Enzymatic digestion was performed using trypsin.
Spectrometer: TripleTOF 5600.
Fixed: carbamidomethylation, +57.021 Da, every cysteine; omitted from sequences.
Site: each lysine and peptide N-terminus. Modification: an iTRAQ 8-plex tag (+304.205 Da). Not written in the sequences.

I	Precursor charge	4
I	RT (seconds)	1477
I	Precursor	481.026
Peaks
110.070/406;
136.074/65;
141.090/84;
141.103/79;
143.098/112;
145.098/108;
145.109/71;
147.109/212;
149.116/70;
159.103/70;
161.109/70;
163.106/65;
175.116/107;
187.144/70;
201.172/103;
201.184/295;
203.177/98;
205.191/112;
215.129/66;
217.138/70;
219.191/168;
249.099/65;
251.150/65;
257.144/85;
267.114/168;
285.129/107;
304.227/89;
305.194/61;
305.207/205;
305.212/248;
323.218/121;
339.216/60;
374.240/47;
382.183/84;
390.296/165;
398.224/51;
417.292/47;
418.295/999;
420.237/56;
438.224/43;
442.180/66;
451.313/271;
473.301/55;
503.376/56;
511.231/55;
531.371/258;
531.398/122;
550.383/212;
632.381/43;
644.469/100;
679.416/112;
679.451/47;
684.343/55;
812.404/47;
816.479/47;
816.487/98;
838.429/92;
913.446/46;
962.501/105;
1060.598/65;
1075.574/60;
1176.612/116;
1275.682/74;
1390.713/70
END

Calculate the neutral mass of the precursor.
1920.075 Da, calculated as (m/z − 1.00728) × 4.

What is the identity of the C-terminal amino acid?
That is lysine (K).

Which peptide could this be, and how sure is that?
LLSQDPFHEVK
ID confidence: 99%

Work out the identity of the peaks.
110.070 -> imm(H), 305.207 -> whole tag, 382.183 -> internal-PFH, 390.296 -> a1, 418.295 -> b1, 451.313 -> y1, 503.376 -> a2, 531.371 -> b2, 550.383 -> y2, 679.416 -> y3, 816.487 -> y4, 1060.598 -> y6, 1390.713 -> y9